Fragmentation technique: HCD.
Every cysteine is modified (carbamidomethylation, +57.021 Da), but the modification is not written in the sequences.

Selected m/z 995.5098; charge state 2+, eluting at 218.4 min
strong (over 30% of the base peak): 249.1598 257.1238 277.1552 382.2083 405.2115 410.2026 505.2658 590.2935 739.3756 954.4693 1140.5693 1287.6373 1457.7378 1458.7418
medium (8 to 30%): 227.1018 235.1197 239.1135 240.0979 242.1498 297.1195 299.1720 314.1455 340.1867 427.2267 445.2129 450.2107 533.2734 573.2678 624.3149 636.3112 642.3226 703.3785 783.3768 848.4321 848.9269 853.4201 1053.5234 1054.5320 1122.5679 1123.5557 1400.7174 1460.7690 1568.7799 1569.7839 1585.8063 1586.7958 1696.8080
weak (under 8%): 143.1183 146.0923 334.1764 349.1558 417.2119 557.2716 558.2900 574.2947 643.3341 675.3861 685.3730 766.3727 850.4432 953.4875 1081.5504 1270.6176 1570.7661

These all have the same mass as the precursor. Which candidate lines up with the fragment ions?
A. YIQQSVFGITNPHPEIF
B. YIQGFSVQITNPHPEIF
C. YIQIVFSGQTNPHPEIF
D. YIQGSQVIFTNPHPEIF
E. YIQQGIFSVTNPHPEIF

YIQQGIFSVTNPHPEIF, labeled E. Matched ions (b and y): 10 for A, 8 for B, 8 for C, 8 for D and 17 for E.

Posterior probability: 0.99
Fragment matches: {"505.2658": "y4", "642.3226": "y5", "739.3756": "y6", "853.4201": "y7", "954.4693": "y8", "1053.5234": "y9", "1140.5693": "y10", "1287.6373": "y11", "1400.7174": "y12", "1457.7378": "y13", "1585.8063": "y14", "277.1552": "b2", "405.2115": "b3", "533.2734": "b4", "590.2935": "b5", "703.3785": "b6", "850.4432": "b7", "624.3149": "y5-H2O", "1122.5679": "y10-H2O", "1123.5557": "y10-NH3", "1270.6176": "y11-NH3", "1568.7799": "y14-NH3", "1696.8080": "y15-NH3", "848.4321": "y15-H2O++", "848.9269": "y15-NH3++", "573.2678": "b5-NH3", "685.3730": "b6-H2O", "249.1598": "a2", "675.3861": "a6", "227.1018": "internal PE", "235.1197": "internal PH", "242.1498": "internal IQ", "257.1238": "internal QQ", "299.1720": "internal QGI", "314.1455": "internal QQG", "334.1764": "internal FSV", "340.1867": "internal PEI", "427.2267": "internal IQQG", "450.2107": "internal TNPH", "574.2947": "internal PHPEI", "1054.5320": "y9 13C", "1458.7418": "y13 13C", "1569.7839": "y14-NH3 13C"}